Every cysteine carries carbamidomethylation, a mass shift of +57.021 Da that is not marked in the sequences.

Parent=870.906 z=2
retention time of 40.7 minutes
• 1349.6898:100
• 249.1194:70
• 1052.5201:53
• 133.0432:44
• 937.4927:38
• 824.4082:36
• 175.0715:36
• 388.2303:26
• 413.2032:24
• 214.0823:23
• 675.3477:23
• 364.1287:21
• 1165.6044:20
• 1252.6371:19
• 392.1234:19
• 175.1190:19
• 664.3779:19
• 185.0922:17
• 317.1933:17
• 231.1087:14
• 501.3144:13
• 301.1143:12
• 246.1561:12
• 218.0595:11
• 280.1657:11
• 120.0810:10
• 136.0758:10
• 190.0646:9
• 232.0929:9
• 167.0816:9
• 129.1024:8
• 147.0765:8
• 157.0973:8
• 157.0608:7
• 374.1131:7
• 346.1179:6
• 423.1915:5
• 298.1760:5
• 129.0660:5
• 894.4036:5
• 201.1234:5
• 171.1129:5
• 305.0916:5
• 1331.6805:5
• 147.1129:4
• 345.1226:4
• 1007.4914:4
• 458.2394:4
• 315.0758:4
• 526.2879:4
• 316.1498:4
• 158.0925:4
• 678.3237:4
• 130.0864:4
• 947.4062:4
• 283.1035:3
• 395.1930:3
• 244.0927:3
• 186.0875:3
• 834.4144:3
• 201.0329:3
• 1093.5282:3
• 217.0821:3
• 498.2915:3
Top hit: SSGCPSLDLCYLAAAR
ID confidence: near certain, 99%
Modifications: only the fixed ones | Formula: C72H117N21O25S2 | Backbone bonds with an ion: 14 of 15 | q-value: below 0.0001 | Measured neutral mass: 1739.797 Da | Order taken from the database: none
Assignments:
175.12 y1
246.16 y2
317.19 y3
388.23 y4
501.31 y5
664.38 y6
824.41 y7
937.49 y8
1052.52 y9
1165.60 y10
1252.64 y11
1349.69 y12
675.35 y12²⁺
175.07 b2
232.09 b3
392.12 b4
158.09 y1-NH3
1331.68 y12-H2O
157.06 b2-H2O
214.08 b3-H2O
374.11 b4-H2O
147.08 a2
364.13 a4
157.10 PS-CO internal
167.08 PS-H2O internal
185.09 PS internal
190.06 GC-CO internal
201.12 SL internal
218.06 GC internal
280.17 PSL-H2O internal
298.18 PSL internal
305.09 SGC internal
316.15 SLD internal
345.12 CPS internal
413.20 PSLD internal
526.29 PSLDL internal
133.04 immonium C(cam)
136.08 immonium Y

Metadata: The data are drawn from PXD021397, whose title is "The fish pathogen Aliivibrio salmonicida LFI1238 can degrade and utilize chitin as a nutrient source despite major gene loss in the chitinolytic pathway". Derived from Aliivibrio salmonicida LFI1238. Sample details: strain: LFI1238; medium: minimal medium with 1% beta-chitin as sole carbon source; time: mid-exponential phase. Protease: trypsin. Acquired on Q Exactive with HCD.